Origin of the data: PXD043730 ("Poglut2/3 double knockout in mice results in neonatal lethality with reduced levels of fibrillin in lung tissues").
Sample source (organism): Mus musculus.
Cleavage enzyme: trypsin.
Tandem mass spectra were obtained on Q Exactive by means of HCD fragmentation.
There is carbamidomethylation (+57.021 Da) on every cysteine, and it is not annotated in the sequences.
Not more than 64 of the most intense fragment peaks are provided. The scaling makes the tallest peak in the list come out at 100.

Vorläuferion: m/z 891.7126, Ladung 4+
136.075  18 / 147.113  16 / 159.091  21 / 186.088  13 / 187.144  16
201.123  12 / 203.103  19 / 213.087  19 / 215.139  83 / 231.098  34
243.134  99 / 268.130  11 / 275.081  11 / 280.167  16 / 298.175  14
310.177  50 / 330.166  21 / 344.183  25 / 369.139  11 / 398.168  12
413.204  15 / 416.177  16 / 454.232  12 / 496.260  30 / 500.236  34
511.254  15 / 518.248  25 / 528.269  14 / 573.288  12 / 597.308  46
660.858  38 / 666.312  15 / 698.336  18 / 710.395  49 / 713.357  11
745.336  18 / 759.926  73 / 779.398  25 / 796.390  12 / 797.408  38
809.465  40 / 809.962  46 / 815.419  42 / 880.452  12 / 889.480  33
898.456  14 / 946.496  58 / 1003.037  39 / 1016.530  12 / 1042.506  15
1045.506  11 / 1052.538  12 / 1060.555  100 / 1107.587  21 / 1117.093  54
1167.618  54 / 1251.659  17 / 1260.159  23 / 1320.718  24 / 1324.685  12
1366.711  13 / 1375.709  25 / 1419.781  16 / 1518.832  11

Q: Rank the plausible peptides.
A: IETSSPTVTEGQTLDLNCVVVGRPQATITWYK (very high, 99%)

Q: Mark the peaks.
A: 1060.56 y18++, 243.13 b2+, 215.14 a2+, 759.93 y13++, 946.50 y16++, 1167.62 y20++, 1117.09 y19++, 310.18 y2+, 710.40 y5+, 809.96 y14++ isotope, 597.31 y4+, 815.42 b8+, 809.47 y14++, 1003.04 y17++, 797.41 b8-H2O+, 660.86 y11++, 500.24 b5-H2O+, 231.10 int(ET), 889.48 y15++, 496.26 y3+, 518.25 b5+, 344.18 b3+, 1320.72 y11+, 1260.16 y22++, 1107.59 y9+, 330.17 int(VTE), 159.09 imm(W), 213.09 int(ET-H2O), 203.10 int(ET-CO), 698.34 b7-H2O+, 136.08 imm(Y), 1251.66 y22-NH3++, 147.11 y1+, 280.17 int(PTV-H2O), 416.18 int(TEGQ), 1419.78 y12+, 413.20 b4-H2O+, 528.27 int(PTVTE), 298.18 int(PTV), 898.46 b9-H2O+, 1366.71 y24-NH3++, 186.09 int(GQ), 1324.69 y23++, 201.12 int(TV), 1045.51 b10+, 1518.83 y13+, 275.08 int(NC)

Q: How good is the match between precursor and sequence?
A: m/z calculated: 891.7067. Resulting error: +6.6 ppm.

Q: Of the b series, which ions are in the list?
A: b2, b3, b5, b8 and b10.

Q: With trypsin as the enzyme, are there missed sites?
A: None present.

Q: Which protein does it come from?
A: Basement membrane-specific heparan sulfate proteoglycan core protein (Hspg2, E9PZ16), residues 2632 to 2663.